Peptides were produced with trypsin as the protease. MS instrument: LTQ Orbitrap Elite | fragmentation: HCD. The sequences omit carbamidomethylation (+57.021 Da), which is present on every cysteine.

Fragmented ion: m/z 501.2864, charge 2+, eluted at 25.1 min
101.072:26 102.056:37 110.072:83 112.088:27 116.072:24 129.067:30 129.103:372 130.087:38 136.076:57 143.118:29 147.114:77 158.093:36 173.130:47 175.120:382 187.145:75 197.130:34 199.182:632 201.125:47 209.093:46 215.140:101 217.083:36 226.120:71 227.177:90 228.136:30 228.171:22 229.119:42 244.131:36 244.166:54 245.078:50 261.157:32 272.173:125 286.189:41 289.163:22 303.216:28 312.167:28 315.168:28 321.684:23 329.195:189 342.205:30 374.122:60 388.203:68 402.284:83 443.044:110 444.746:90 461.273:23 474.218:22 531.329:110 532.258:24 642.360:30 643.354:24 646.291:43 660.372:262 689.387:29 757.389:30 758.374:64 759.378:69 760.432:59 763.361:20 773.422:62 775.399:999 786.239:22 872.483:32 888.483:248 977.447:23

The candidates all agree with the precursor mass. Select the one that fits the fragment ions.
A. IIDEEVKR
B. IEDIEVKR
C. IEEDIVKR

The peptide is IIDEEVKR (A). Number of matched b and y ions: 11 for A, 6 for B and 5 for C.

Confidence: 0.99
Labelled peaks:
| m/z | ion |
|---|---|
| 175.12 | y1 |
| 303.22 | y2 |
| 402.28 | y3 |
| 531.33 | y4 |
| 660.37 | y5 |
| 775.40 | y6 |
| 388.20 | y6++ |
| 888.48 | y7 |
| 444.75 | y7++ |
| 227.18 | b2 |
| 342.21 | b3 |
| 158.09 | y1-NH3 |
| 286.19 | y2-NH3 |
| 642.36 | y5-H2O |
| 321.68 | y5-H2O++ |
| 757.39 | y6-H2O |
| 758.37 | y6-NH3 |
| 199.18 | a2 |
| 201.13 | internal-ID-CO |
| 217.08 | internal-DE-CO |
| 228.17 | internal-VK |
| 229.12 | internal-ID |
| 245.08 | internal-DE |
| 374.12 | internal-DEE |
| 102.06 | imm(E) |
| 112.09 | imm(R-NH3) |